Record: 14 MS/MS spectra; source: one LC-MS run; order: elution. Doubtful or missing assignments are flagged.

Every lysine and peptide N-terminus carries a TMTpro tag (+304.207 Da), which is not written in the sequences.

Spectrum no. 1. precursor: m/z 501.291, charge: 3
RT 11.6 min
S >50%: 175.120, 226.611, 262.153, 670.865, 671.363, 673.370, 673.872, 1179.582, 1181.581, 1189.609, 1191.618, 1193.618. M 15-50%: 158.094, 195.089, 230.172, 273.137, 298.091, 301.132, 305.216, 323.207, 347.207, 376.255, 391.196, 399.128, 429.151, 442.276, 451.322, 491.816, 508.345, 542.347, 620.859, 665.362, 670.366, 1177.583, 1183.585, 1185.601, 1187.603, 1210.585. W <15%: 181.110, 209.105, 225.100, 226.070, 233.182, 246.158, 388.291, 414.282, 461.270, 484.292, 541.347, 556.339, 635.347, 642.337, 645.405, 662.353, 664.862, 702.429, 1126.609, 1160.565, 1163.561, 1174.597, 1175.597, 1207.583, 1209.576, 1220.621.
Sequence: ASSKEESR [80%]
Peak labels: 158.094 = y1-NH3, 175.120 = y1, 262.153 = y2, 305.216 = whole tag, 376.255 = b1, 391.196 = y3, 491.816 = b4++, 556.339 = b5++, 620.859 = b6++, 1126.609 = y7

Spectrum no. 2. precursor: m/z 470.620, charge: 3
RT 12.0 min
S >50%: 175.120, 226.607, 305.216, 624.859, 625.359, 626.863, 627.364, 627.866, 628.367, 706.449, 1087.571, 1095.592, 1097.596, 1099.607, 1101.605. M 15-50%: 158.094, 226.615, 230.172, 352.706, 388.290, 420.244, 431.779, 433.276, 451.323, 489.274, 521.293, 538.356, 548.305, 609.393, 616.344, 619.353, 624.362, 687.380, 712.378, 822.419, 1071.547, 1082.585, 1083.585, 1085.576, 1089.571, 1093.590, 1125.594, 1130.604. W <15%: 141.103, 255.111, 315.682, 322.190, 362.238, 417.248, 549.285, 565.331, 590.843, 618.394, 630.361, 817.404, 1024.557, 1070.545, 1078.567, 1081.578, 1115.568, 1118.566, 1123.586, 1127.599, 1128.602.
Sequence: QDRPASK [90%]
PTMs: only the fixed ones | Residues whose order the peaks leave open: none
Peak labels: 305.216 = whole tag, 352.706 = b3++, 431.779 = y5++, 433.276 = b1, 451.323 = y1, 538.356 = y2, 548.305 = b2, 609.393 = y3, 687.380 = b3-NH3, 706.449 = y4

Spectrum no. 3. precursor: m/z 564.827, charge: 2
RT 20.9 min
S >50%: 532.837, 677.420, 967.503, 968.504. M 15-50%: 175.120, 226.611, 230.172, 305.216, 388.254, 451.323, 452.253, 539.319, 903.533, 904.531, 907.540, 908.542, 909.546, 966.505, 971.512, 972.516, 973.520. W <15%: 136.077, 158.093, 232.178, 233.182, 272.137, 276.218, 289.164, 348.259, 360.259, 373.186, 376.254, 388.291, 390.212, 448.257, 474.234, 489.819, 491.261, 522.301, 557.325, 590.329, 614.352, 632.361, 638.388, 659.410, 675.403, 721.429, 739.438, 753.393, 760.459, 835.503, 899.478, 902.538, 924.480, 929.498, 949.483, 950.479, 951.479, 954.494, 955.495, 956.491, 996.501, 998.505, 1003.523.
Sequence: AYVTTNR [90%]
PTMs: only the fixed ones | Residues whose order the peaks leave open: none
Peak labels: 136.077 = imm Y, 158.093 = y1-NH3, 175.120 = y1, 272.137 = y2-NH3, 289.164 = y2, 305.216 = whole tag, 348.259 = a1, 373.186 = y3-NH3, 376.254 = b1, 390.212 = y3, 474.234 = y4-NH3, 491.261 = y4, 539.319 = b2, 590.329 = y5, 638.388 = b3, 721.429 = b4-H2O, 739.438 = b4, 753.393 = y6

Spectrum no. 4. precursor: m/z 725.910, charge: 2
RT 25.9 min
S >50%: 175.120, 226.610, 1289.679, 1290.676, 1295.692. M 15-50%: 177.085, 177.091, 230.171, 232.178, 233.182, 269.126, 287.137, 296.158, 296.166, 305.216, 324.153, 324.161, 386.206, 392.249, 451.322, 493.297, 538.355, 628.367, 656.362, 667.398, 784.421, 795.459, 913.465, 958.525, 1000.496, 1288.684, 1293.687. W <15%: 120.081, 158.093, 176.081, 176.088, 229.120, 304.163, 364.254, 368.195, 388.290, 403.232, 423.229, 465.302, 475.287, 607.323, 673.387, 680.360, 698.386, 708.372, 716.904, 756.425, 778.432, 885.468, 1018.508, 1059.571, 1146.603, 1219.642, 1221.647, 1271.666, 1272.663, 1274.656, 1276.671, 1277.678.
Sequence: STYQESK [99%]
PTMs: only the fixed ones | Residues whose order the peaks leave open: none
Peak labels: 305.216 = whole tag, 364.254 = a1, 392.249 = b1, 451.322 = y1, 465.302 = a2, 475.287 = b2-H2O, 493.297 = b2, 538.355 = y2, 628.367 = a3, 656.362 = b3, 667.398 = y3, 716.904 = parent-H2O++, 756.425 = a4, 778.432 = y4-NH3, 784.421 = b4, 795.459 = y4, 885.468 = a5, 913.465 = b5, 958.525 = y5, 1000.496 = b6, 1059.571 = y6

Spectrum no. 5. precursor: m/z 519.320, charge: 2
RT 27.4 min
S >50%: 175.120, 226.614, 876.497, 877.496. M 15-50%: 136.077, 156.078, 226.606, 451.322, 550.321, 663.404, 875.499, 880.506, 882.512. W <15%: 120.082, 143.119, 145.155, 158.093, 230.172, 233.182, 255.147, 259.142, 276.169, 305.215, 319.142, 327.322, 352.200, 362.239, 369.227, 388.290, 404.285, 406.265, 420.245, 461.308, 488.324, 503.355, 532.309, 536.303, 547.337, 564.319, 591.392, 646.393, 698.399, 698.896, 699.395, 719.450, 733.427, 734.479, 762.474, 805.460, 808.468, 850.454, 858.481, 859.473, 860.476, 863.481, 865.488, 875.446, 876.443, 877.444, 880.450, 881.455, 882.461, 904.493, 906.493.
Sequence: SASLVTR [75%]
Peak labels: 158.093 = y1-NH3, 175.120 = y1, 259.142 = y2-NH3, 276.169 = y2, 305.215 = whole tag, 488.324 = y4, 532.309 = b3-H2O, 550.321 = b3, 646.393 = y6, 663.404 = b4, 734.479 = a5, 762.474 = b5

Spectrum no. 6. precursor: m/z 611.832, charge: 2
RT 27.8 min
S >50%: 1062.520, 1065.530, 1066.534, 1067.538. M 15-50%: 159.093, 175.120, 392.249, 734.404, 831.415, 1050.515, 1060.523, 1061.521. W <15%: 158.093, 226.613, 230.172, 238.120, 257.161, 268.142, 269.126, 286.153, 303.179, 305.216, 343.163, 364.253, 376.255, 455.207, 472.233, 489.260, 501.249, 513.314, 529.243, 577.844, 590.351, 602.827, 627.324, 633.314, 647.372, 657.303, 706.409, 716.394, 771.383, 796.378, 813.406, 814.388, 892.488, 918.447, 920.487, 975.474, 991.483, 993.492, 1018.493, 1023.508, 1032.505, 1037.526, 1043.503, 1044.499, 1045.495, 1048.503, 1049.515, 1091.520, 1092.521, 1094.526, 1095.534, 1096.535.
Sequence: SPTGSWQR [99%]
PTMs: only the fixed ones | Residues whose order the peaks leave open: P2-T3
Peak labels: 158.093 = y1-NH3, 159.093 = imm W, 175.120 = y1, 286.153 = y2-NH3, 303.179 = y2, 305.216 = whole tag, 343.163 = internal PTGS, 364.253 = a1, 392.249 = b1, 472.233 = y3-NH3, 489.260 = y3, 529.243 = internal PTGSW, 590.351 = b3, 602.827 = parent-H2O++, 633.314 = y5, 647.372 = b4, 657.303 = internal PTGSWQ, 706.409 = a5, 716.394 = b5-H2O, 734.404 = b5, 813.406 = y7-H2O, 814.388 = y7-NH3, 831.415 = y7, 892.488 = a6, 920.487 = b6

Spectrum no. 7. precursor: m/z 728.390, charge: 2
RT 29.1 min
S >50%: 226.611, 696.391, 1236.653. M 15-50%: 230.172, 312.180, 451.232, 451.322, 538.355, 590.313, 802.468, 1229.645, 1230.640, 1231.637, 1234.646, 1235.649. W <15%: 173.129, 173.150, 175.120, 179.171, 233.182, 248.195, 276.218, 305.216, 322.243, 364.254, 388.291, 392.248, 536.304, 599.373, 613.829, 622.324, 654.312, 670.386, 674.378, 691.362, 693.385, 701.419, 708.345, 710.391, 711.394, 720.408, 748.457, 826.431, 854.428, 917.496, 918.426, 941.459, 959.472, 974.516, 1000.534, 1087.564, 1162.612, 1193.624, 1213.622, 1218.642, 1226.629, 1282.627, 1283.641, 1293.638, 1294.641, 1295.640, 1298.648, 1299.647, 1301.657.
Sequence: SM[Oxidation]DTYSK [90%]
PTMs: oxidation on M2 | Residues whose order the peaks leave open: none
Peak labels: 305.216 = whole tag, 364.254 = a1, 392.248 = b1, 451.322 = y1, 538.355 = y2, 590.313 = b3-CH4SO, 654.312 = b3, 691.362 = b4-CH4SO, 696.391 = parent-CH4SO++, 701.419 = y3, 802.468 = y4, 854.428 = b5-CH4SO, 917.496 = y5, 918.426 = b5, 941.459 = b6-CH4SO, 1000.534 = y6-CH4SO

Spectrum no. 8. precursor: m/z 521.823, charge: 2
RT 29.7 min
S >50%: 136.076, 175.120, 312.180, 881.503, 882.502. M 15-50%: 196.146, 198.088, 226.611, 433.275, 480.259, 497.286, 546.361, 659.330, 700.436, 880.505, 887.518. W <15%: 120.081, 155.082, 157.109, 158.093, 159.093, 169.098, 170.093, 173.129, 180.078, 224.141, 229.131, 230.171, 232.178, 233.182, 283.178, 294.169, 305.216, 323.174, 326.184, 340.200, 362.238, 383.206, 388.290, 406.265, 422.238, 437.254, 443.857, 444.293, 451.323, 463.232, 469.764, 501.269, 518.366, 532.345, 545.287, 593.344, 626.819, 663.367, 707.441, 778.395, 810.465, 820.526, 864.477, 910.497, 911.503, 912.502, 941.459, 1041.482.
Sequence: GALPGPAR [70%]
Peak labels: 157.109 = y1-H2O, 158.093 = y1-NH3, 175.120 = y1, 229.131 = y2-NH3, 305.216 = whole tag, 323.174 = internal PGPA, 326.184 = y3-NH3, 362.238 = b1, 383.206 = y4-NH3, 433.275 = b2, 480.259 = y5-NH3, 497.286 = y5, 518.366 = a3, 546.361 = b3, 593.344 = y6-NH3, 700.436 = b5

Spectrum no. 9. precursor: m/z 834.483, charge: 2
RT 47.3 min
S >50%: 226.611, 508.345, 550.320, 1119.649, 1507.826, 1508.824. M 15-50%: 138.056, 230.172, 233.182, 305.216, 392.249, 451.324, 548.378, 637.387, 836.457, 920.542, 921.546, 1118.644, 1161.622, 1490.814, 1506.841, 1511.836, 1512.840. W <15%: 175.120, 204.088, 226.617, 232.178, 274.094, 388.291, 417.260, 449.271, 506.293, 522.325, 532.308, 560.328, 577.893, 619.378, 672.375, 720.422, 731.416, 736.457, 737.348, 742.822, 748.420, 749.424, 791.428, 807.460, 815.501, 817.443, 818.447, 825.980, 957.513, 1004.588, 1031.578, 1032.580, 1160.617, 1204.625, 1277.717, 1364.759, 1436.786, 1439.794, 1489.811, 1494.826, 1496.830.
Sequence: SGTPTSPVEGK [99%]
PTMs: only the fixed ones | Residues whose order the peaks leave open: P4-T5
Peak labels: 305.216 = whole tag, 392.249 = b1, 417.260 = y5++, 449.271 = b2, 451.324 = y1, 508.345 = y2, 522.325 = a3, 532.308 = b3-H2O, 550.320 = b3, 619.378 = y3-H2O, 637.387 = y3, 720.422 = a5, 736.457 = y4, 748.420 = b5, 815.501 = y5-H2O, 817.443 = b6-H2O, 920.542 = y6, 921.546 = y6 iso1, 1031.578 = b8, 1118.644 = y8, 1160.617 = b9

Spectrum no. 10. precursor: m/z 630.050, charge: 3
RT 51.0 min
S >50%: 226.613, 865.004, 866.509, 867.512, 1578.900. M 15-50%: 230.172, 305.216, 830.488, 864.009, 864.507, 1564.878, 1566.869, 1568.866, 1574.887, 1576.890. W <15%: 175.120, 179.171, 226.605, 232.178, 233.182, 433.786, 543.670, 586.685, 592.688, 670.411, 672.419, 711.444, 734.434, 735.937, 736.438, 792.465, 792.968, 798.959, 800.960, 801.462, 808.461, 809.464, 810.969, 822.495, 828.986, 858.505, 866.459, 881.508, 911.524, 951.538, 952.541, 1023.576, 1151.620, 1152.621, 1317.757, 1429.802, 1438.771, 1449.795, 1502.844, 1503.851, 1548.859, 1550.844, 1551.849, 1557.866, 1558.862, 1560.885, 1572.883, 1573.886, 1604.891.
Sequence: KEAEKEEL [65%]
Peak labels: 305.216 = whole tag, 433.786 = b2++, 822.495 = y4, 951.538 = y5, 1151.620 = y7

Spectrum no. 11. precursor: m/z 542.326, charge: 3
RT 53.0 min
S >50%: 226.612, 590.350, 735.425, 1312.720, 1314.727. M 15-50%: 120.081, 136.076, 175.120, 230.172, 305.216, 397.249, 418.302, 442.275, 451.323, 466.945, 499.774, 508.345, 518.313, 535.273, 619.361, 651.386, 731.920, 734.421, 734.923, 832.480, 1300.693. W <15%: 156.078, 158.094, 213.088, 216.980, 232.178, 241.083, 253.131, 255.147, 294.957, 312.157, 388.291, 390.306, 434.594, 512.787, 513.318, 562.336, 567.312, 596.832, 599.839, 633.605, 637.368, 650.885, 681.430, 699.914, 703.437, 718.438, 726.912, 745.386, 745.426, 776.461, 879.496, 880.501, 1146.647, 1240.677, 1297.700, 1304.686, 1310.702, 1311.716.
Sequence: IGDIEERGK [90%]
PTMs: only the fixed ones | Residues whose order the peaks leave open: G2-D3, E6-R7
Peak labels: 305.216 = whole tag, 390.306 = a1, 397.249 = y4++, 418.302 = b1, 451.323 = y1, 508.345 = y2, 518.313 = y6++, 567.312 = y7-NH3++, 590.350 = b3, 703.437 = b4, 776.461 = y4-NH3, 832.480 = b5

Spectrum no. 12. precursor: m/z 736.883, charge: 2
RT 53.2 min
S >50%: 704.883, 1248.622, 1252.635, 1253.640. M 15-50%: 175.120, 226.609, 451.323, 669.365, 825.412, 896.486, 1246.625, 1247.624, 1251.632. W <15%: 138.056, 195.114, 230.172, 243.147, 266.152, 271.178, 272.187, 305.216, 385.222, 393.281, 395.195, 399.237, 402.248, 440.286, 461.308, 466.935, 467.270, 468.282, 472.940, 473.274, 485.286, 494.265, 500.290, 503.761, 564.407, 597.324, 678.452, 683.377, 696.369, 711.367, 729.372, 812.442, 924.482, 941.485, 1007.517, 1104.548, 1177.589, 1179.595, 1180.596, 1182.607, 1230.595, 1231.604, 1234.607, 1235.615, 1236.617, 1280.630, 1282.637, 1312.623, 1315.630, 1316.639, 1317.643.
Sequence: YENNVM[Oxidation]NIR [90%]
PTMs: oxidation on M6 | Residues whose order the peaks leave open: N7-I8
Peak labels: 175.120 = y1, 271.178 = y2-NH3, 305.216 = whole tag, 385.222 = y3-NH3, 402.248 = y3, 440.286 = a1, 468.282 = b1, 485.286 = y4-CH4SO, 597.324 = b2, 683.377 = a3, 704.883 = parent-CH4SO++, 711.367 = b3, 812.442 = y7-CH4SO, 825.412 = b4, 896.486 = a5, 924.482 = b5, 941.485 = y8-CH4SO, 1007.517 = b6-CH4SO, 1280.630 = b8-H2O

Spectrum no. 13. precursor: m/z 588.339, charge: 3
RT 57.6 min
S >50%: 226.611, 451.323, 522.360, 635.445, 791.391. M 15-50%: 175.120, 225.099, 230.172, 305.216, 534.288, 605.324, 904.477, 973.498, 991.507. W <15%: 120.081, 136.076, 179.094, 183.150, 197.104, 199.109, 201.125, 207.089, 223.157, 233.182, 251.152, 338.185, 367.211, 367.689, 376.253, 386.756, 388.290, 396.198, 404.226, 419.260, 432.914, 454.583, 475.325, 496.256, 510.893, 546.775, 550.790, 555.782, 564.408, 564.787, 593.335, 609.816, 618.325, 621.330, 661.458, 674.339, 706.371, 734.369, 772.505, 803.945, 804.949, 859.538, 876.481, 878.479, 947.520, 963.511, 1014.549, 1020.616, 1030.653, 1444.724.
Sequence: NDAEGLSHLAK [99%]
PTMs: only the fixed ones | Residues whose order the peaks leave open: none
Peak labels: 197.104 = internal SH-CO, 201.125 = internal LS, 207.089 = internal SH-H2O, 223.157 = internal HL-CO, 225.099 = internal SH, 251.152 = internal HL, 305.216 = whole tag, 338.185 = internal LSH, 386.756 = y4++, 419.260 = b1, 451.323 = y1, 522.360 = y2, 534.288 = b2, 555.782 = b8-H2O++, 564.787 = b8++, 605.324 = b3, 621.330 = b9++, 635.445 = y3, 706.371 = a4, 734.369 = b4, 772.505 = y4, 791.391 = b5, 859.538 = y5, 876.481 = a6, 904.477 = b6, 963.511 = a7, 973.498 = b7-H2O, 991.507 = b7

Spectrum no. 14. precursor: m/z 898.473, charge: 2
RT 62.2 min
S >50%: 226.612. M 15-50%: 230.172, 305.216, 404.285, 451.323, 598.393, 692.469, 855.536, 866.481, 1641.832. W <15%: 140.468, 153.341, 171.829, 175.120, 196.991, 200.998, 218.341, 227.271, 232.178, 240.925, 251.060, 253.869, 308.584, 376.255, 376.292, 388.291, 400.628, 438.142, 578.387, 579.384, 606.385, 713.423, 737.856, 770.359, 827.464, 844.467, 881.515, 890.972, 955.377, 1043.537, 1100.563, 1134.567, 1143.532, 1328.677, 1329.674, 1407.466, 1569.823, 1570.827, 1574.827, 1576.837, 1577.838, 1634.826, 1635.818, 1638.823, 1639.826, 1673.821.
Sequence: VTTM[Oxidation]SENDFK [80%]
Peak labels: 305.216 = whole tag, 376.292 = a1, 404.285 = b1, 451.323 = y1, 578.387 = a3, 598.393 = y2, 606.385 = b3, 713.423 = y3, 827.464 = y4, 866.481 = parent-CH4SO++, 1043.537 = y6, 1134.567 = b8-CH4SO, 1328.677 = y9-CH4SO

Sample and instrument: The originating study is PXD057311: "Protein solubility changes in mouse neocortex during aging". Derived from Mus musculus. Experimental condition: run type: fraction series; material: neocortex; fraction: basic pH fraction 64. For digestion, trypsin was used. Instrument: Orbitrap Exploris 480 (fragmentation by HCD).